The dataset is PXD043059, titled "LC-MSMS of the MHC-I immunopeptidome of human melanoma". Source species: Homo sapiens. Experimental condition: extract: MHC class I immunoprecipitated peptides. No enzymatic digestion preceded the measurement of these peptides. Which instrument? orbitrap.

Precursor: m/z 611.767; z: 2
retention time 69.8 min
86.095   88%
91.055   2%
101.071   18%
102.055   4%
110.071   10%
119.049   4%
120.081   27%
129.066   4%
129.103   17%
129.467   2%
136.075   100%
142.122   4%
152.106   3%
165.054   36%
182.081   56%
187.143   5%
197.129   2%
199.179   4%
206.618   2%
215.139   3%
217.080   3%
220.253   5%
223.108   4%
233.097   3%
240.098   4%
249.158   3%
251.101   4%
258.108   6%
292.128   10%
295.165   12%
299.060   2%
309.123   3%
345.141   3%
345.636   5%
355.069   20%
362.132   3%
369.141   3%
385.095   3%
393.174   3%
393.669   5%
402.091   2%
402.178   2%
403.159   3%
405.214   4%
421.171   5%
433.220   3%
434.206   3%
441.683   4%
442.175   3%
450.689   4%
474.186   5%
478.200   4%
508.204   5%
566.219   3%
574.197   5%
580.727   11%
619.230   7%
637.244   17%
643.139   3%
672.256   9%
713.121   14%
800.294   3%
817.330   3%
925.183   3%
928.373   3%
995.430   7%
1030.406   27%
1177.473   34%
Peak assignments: y1 +Y (182.081) | y2 +L (295.165) | b2 +YS (251.101) | b4 +EQ (508.204) | b5 +E (637.244) | b7 +YQ (928.373) | y3-H2O (405.214) | b3-H2O (362.132) | b5-H2O (619.230) | a2 (223.108) | int(SE) (217.080) | int(EQ-H2O) (240.098) | int(EQ) (258.108) | int(YQ) (292.128) | int(SEQ) (345.141) | int(QEY-H2O) (403.159) | int(QEY) (421.171) | imm L/I (86.095) | imm Q (101.071) | imm E (102.055) | imm Y (136.075)
Peptide call: YSEQEYQLY
Est. probability: 0.99
Calculated monoisotopic mass: 1221.5190 Da | Explained intensity: 52% | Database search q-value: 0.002 | Protein: DNA methyltransferase 1-associated protein 1 (DMAP1, Q9NPF5) | Residues whose order the peaks leave open: Y1-S2, E3-Q4, Y6-Q7